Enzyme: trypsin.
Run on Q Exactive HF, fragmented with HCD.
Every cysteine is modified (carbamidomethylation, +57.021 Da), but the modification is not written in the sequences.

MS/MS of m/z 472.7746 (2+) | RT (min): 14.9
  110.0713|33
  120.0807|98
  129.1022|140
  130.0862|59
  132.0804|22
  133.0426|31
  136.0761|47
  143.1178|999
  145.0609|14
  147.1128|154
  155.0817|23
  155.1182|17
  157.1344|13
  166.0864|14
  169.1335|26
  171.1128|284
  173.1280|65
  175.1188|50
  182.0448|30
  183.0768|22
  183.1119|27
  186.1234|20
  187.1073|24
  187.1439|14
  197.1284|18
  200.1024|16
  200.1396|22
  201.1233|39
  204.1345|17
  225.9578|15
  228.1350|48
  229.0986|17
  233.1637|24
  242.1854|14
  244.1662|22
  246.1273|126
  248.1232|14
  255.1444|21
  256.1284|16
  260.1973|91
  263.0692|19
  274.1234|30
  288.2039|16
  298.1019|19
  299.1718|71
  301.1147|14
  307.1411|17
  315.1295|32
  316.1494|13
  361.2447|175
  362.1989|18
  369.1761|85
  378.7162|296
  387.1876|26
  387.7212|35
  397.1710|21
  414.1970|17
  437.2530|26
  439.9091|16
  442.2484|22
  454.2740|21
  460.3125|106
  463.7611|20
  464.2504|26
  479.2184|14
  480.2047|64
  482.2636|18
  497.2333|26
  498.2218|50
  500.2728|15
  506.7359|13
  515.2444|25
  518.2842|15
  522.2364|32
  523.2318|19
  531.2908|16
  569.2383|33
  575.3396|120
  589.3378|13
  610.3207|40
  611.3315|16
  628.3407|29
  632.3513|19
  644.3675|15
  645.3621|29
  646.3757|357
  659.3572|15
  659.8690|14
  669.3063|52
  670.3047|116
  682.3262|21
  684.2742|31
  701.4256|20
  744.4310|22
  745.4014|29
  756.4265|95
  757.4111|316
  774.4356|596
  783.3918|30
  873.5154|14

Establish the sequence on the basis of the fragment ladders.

Precursor neutral mass is 943.535 Da (m/z 472.7746, charge state 2+).

The y series is read from the C-terminus and starts from water plus a proton (19.018):
y1 147.1128: +128.0950 = K
y2 260.1973: +113.0845 = L/I
y3 361.2447: +101.0474 = T
y4 460.3125: +99.0678 = V
y5 575.3396: +115.0271 = D
y6 646.3757: +71.0361 = A
y7 774.4356: +128.0599 = Q
Subtracting the last y ion from MH+: 170.11 = a gap that fits A + V, or G + L/I (order open)

For the b series, read from the N-terminus and start from a proton (1.007):
b2 171.1128: +170.1055 = a gap that fits A + V, or G + L/I (order open)
b3 299.1718: +128.0590 = Q

These singly charged ions give only part of the sequence: {170.1055}QADVTLK. L stands for leucine or isoleucine, which have the same mass.

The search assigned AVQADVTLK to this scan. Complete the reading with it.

- AV: calculated 170.106, observed 170.1055
Calculated mass 943.534 Da; observed 943.535 Da.

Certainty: 99%
Peak assignments:
- y1, 147.1128
- y2, 260.1973
- y3, 361.2447
- y4, 460.3125
- y5, 575.3396
- y6, 646.3757
- y7, 774.4356
- y7++, 387.7212
- y8++, 437.2530
- b2, 171.1128
- b3, 299.1718
- y1-H2O, 129.1022
- y1-NH3, 130.0862
- y2-H2O, 242.1854
- y7-H2O, 756.4265
- y7-NH3, 757.4111
- y7-H2O++, 378.7162
- a2, 143.1178
- int(VT-CO), 173.1280
- int(VT-H2O), 183.1119
- int(QA), 200.1024
- int(VQ-CO), 200.1396
- int(VT), 201.1233
- int(VQ), 228.1350
- int(QAD), 315.1295
- int(DVT), 316.1494
- int(ADVT), 387.1876
- int(VQAD), 414.1970